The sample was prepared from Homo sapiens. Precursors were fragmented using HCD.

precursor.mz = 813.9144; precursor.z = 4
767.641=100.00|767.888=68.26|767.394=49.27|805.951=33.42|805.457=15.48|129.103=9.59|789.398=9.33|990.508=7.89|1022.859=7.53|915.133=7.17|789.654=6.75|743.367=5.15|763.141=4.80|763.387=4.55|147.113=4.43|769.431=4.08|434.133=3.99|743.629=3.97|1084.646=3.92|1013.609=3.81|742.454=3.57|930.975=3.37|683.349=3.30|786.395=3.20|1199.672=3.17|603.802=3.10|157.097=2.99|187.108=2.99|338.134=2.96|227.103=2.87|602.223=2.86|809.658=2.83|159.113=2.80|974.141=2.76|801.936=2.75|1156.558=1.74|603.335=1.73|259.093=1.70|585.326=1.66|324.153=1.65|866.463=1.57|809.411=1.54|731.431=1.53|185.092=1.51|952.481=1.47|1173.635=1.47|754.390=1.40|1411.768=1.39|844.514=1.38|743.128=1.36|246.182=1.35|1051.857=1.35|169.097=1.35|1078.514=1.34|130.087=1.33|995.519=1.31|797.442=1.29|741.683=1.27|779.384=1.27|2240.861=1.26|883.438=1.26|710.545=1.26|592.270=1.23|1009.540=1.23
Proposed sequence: VSPPEPEKEEAAKEEATKEEEAIKEEVVK (0.90)
PTMs: none | Monoisotopic mass: 3251.6297 Da | Intensity explained: 65% | Source protein: Cell cycle and apoptosis regulator protein 2 (CCAR2, Q8N163) | Protein's organism: Homo sapiens | Precursor neutral mass: 3251.628 Da
Identified fragments:
ion	m/z
y1-H2O	129.10
y1-NH3	130.09
y1	147.11
a2	159.11
b2-H2O	169.10
b2	187.11
y2	246.18
y5-H2O	585.33
y5	603.34
y6	731.43
y26^4+	743.13
y27^4+	767.39
y27^4+ isotope	767.64
y27^4+ 2nd isotope	767.89
y14^2+	801.94
parent-H2O^4+	809.41
parent-NH3^4+	809.66
y7	844.51
y15^2+	866.46
y24^3+	915.13
y16^2+	930.98
y26^3+	990.51
y27^3+	1022.86
y28^3+	1051.86
y10	1173.64